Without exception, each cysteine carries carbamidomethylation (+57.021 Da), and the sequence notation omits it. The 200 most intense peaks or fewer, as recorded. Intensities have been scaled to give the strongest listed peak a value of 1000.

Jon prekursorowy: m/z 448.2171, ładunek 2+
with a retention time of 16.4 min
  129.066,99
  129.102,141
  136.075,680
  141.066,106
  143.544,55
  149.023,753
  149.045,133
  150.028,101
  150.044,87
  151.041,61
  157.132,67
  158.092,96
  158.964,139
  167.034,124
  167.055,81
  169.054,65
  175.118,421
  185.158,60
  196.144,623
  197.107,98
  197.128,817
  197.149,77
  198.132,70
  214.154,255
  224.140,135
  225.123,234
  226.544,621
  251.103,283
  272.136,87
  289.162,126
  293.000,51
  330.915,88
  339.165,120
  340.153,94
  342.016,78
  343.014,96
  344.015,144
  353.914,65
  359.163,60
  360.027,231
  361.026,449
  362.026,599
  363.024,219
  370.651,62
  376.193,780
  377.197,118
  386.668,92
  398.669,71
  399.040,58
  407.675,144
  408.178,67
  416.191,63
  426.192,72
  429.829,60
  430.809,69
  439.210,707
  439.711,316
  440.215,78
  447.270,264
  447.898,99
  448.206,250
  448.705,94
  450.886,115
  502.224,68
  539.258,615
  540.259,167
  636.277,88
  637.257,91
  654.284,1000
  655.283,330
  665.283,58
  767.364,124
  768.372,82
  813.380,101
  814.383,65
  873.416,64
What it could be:
* QLDYSNR - high
PTMs: none
Precursor mass error: +0.1 ppm
Share of listed intensity explained: 46%
Backbone bonds with an ion: 6 of 6
Source protein: Importin-95 (FOMPIDRAFT_1025098, S8F6Q1)
Measured neutral mass: 894.420 Da
Fragment annotation: 175.12 [y1], 289.16 [y2], 376.19 [y3], 539.26 [y4], 654.28 [y5], 767.36 [y6], 158.09 [y1-NH3], 272.14 [y2-NH3], 359.16 [y3-NH3], 636.28 [y5-H2O], 637.26 [y5-NH3], 224.14 [b2-H2O], 225.12 [b2-NH3], 339.17 [b3-H2O], 340.15 [b3-NH3], 502.22 [b4-H2O], 214.15 [a2], 439.21 [prec-H2O(2+)], 251.10 [internal YS], 136.08 [imm Y], 377.20 [y3 isotope], 439.71 [prec-H2O(2+) isotope], 440.22 [prec-H2O(2+) 2nd isotope], 540.26 [y4 isotope], 655.28 [y5 isotope], 768.37 [y6 isotope]

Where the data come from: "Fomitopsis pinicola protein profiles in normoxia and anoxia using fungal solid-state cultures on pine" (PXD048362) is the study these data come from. Species sampled: Fomitopsis pinicola. The digest was prepared with trypsin. Data acquired on Orbitrap Exploris 480.